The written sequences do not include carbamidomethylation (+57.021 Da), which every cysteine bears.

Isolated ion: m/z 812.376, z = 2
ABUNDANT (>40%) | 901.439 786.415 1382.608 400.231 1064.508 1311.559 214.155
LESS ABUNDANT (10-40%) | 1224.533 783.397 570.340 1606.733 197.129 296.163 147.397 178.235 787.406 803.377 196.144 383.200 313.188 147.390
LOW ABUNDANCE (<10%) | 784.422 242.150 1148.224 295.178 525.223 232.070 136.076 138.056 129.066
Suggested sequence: QLASCYN(+0.98)SEGLPQR
Confidence: 98%
PTMs: deamidation on N7
Chemical formula: C67H106N20O25S
Explained intensity: 76%
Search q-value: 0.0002
Protein match: Laminin subunit gamma-1 (LOC113499965, A0A7E5W6Z5)
Protein's organism: Trichoplusia ni
Peak assignments:
  136.076 imm. Y
  214.155 a2
  242.150 b2
  295.178 b3-H2O
  296.163 b3-NH3
  313.188 b3
  383.200 b4-NH3
  400.231 y3
  570.340 y5
  786.415 y7
  803.377 precursor-H2O^2
  901.439 y8
  1064.508 y9
  1224.533 b11
  1311.559 y11
  1382.608 y12

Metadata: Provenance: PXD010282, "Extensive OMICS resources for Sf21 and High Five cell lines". The study's record names Spodoptera frugiperda and Trichoplusia ni. Protease: trypsin. Fragment peaks have been charge-reduced to 1+ wherever their charge could be determined.